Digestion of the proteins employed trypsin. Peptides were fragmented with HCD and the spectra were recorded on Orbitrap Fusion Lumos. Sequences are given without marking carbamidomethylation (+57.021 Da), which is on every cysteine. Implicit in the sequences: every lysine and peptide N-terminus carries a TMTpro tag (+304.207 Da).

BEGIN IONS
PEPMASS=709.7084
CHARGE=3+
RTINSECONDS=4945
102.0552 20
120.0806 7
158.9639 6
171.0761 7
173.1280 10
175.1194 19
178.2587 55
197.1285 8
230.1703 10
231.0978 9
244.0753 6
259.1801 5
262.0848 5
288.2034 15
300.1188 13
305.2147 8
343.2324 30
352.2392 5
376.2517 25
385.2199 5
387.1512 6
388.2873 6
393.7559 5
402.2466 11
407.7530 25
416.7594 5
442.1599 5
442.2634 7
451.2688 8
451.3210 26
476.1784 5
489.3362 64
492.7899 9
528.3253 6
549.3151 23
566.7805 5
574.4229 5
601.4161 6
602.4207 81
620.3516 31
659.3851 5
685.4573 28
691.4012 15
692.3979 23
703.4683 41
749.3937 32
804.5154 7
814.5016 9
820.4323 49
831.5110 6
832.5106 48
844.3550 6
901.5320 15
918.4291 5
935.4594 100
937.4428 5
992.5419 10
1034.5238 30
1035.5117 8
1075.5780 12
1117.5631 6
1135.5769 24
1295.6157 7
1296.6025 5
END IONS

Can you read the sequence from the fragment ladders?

The precursor m/z of 709.7084 at charge 3+ translates to a neutral mass of 2126.103 Da.

Series: y; read from: C-terminus; start: water plus a proton (19.018):
y1 175.1194: +156.1016 = R
y2 288.2034: +113.0840 = L/I
y3 402.2466: +114.0432 = N
y4 549.3151: +147.0685 = F
y5 620.3516: +71.0365 = A
y6 749.3937: +129.0421 = E
y7 820.4323: +71.0386 = A
y8 935.4594: +115.0271 = D
y9 1034.5238: +99.0644 = V
y10 1135.5769: +101.0531 = T
y11 1295.6157: +160.0388 = C(+57.02)
From the final y ion to the whole peptide (MH+): 831.49 = a gap of unknown composition

The b ions, taken from the N-terminus, build up from a proton (1.007):
b1 376.2517: +375.2444 = A with the terminal +304.21
b2 489.3362: +113.0845 = L/I
b3 602.4207: +113.0845 = L/I
b4 703.4683: +101.0476 = T
b5 832.5106: +129.0423 = E
b6 992.5419: +160.0313 = C(+57.02)

The spectrum matches ALLTECTVDAEAFNLR, whose calculated mass is 2126.100 Da. Caveat: nothing in these steps tells L from I.

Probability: 99%
Labelled peaks: Imm-E = 102.06; Imm-F = 120.08; y1 = 175.12; internal TE = 231.10; internal CT-H2O = 244.08; internal CT = 262.08; y2 = 288.20; tag ion = 305.21; b1 = 376.25; y3-NH3 = 385.22; internal DAEA = 387.15; y3 = 402.25; internal CTVD = 476.18; b2 = 489.34; y4 = 549.32; a3 = 574.42; b3 = 602.42; y5 = 620.35; b4-H2O = 685.46; b4 = 703.47; y6 = 749.39; a5 = 804.52; b5-H2O = 814.50; y7 = 820.43; b5 = 832.51; y8-NH3 = 918.43; y8 = 935.46; b6 = 992.54; y9 = 1034.52; b7-H2O = 1075.58; y10-H2O = 1117.56; y10 = 1135.58; y11 = 1295.62